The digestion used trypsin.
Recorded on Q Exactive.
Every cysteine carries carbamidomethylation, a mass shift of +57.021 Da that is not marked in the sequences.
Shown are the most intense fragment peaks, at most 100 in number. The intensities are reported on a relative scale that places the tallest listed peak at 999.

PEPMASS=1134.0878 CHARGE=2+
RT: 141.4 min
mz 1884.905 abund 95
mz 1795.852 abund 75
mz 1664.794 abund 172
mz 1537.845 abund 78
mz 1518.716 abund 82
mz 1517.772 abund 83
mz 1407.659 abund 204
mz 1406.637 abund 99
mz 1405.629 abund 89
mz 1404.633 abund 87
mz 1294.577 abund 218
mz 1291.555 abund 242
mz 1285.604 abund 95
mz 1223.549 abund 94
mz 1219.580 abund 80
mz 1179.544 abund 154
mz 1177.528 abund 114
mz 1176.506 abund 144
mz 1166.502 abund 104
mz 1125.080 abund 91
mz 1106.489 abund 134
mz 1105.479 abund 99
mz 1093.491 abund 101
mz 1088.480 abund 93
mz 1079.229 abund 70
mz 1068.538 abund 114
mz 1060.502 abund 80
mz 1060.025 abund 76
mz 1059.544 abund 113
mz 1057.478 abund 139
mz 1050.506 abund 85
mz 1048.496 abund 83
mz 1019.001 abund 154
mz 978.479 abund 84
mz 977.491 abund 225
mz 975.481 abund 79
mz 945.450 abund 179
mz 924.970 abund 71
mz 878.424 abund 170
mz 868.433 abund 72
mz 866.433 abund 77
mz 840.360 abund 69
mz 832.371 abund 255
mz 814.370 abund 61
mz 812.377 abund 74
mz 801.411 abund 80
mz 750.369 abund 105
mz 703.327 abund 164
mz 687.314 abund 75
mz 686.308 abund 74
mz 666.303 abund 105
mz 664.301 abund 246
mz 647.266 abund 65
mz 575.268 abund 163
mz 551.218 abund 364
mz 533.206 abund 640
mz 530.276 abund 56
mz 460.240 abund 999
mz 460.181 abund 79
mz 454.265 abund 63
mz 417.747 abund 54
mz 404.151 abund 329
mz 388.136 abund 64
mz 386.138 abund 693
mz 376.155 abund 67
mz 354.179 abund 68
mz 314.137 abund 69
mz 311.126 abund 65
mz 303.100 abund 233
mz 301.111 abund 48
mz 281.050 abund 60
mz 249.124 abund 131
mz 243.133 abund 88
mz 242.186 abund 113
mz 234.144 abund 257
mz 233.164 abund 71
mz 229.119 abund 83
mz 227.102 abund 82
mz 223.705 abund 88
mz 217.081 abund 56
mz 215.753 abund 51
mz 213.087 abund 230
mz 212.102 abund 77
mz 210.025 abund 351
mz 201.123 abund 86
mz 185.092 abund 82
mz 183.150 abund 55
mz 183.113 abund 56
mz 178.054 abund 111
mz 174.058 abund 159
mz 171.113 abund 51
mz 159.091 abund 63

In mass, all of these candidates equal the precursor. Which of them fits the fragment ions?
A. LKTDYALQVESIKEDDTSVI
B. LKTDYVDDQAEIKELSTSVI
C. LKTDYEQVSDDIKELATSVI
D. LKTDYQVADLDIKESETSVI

(C)
Tally of matched b and y ions: 5 for A, 6 for B, 12 for C and 5 for D.

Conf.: 0.99
Interpreted peaks: 242.186 -> b2, 750.369 -> b6, 878.424 -> b7, 924.970 -> b16++, 975.481 -> b17++, 977.491 -> b8, 1019.001 -> b18++, 1060.025 -> b19-NH3++, 1068.538 -> b19++, 1125.080 -> precursor-H2O++, 1179.544 -> b10, 1294.577 -> b11, 1407.659 -> b12, 1518.716 -> b13-NH3, 1664.794 -> b14